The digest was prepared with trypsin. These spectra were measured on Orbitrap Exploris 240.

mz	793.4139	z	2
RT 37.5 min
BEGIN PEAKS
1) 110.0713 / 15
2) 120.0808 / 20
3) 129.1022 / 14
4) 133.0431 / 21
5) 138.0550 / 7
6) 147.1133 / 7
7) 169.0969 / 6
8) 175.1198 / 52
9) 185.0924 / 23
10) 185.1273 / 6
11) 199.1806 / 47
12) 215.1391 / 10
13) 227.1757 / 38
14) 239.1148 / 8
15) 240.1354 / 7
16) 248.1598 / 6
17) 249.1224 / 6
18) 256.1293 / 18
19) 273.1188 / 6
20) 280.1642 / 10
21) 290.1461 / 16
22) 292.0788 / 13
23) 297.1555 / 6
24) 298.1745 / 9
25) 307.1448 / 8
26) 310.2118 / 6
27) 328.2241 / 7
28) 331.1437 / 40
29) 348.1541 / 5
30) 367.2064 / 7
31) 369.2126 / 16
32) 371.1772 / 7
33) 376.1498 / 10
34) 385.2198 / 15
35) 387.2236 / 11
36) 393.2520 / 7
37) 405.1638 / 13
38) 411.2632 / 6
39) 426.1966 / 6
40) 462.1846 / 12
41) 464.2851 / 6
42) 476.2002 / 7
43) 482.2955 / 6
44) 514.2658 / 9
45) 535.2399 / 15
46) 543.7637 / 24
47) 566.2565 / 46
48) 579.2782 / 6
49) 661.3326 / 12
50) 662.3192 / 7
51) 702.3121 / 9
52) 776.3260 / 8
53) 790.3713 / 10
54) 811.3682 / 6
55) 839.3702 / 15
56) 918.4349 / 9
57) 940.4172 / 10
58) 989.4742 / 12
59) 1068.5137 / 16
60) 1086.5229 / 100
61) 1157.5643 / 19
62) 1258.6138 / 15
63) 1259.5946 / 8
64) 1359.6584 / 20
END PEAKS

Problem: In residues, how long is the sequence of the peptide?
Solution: 14 amino acid residues.

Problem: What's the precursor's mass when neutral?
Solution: 1584.813 Da, which is the difference m/z − 1.00728 multiplied by 2.

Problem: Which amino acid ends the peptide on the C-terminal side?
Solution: K, that is, lysine.

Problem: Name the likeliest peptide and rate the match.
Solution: ILTTAPAQEFEHTK [secure, 99%]

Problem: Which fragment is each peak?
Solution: y1 at 147.1133, y2 at 248.1598, y3 at 385.2198, y4 at 514.2658, y5 at 661.3326, y6 at 790.3713, y7 at 918.4349, y8 at 989.4742, y9 at 1086.5229, y9^2 at 543.7637, y10 at 1157.5643, y10^2 at 579.2782, y11 at 1258.6138, y12 at 1359.6584, b2 at 227.1757, b3 at 328.2241, y1-H2O at 129.1022, y3-H2O at 367.2064, y9-H2O at 1068.5137, b3-H2O at 310.2118, b4-H2O at 411.2632, b5-H2O at 482.2955, a2 at 199.1806, int(AP) at 169.0969, int(LT) at 215.1391, int(HT) at 239.1148, int(APA) at 240.1354, int(PAQ) at 297.1555, int(LTTA) at 387.2236, int(PAQE) at 426.1966, int(PAQEFE) at 702.3121, H immonium at 110.0713, F immonium at 120.0808

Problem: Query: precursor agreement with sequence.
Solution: Calc. m/z 793.4147, error -1.0 ppm.

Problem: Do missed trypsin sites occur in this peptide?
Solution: Missed sites: 0.

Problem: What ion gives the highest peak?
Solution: m/z 1086.5229 = y9; the last 9 residues (PAQEFEHTK), charge 1+.

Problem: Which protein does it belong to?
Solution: UTP--glucose-1-phosphate uridylyltransferase (UGP2, G1TI71), residues 48 to 61.